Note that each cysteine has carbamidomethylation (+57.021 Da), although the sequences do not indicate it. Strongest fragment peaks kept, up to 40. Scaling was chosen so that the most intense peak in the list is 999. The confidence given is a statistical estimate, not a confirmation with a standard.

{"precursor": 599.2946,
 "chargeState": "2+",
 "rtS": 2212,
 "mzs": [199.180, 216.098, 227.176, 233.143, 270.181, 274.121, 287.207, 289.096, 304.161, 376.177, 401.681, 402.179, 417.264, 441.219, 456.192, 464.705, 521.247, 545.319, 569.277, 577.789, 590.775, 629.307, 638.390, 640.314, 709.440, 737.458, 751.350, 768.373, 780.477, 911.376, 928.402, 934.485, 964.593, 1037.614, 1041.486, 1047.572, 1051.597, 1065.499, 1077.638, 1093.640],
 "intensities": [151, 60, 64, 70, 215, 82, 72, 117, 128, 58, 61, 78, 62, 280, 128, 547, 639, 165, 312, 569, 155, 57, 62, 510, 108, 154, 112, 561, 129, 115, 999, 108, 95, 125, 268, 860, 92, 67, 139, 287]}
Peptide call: (+43.01)-LLCQAQHER - 99%
Modified residues: carbamylation on the N-terminus; Formula: C48H80N18O16S; Calculated monoisotopic mass: 1196.5720 Da; Precursor error: +2.2 ppm; Matched intensity: 61%; Source protein: Peroxisomal succinyl-coenzyme A thioesterase (ACOT4, Q8N9L9); Position in protein: 119-127; Precursor neutral mass: 1196.575 Da
Labelled peaks:
304.16,y2
441.22,y3
569.28,y4
640.31,y5
768.37,y6
928.40,y7
464.71,y7++
1041.49,y8
521.25,y8++
270.18,b2
629.31,b5
751.35,y6-NH3
376.18,y6-NH3++
911.38,y7-NH3
456.19,y7-NH3++
590.78,precursor-NH3++
274.12,LC internal
289.10,CQ internal
402.18,LCQ internal

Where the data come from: Taxon: Homo sapiens. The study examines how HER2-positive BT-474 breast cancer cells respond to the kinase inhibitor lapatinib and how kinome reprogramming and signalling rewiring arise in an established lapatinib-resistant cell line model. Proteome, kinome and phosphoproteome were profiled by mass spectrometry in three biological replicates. Conditions of this sample: strain: BT-474; material: cultured breast cancer cells; extract: full proteome, hydrophilic strong anion exchange fractionation; fraction: 5. Protein cleavage by trypsin. For these spectra the fragmentation method was HCD.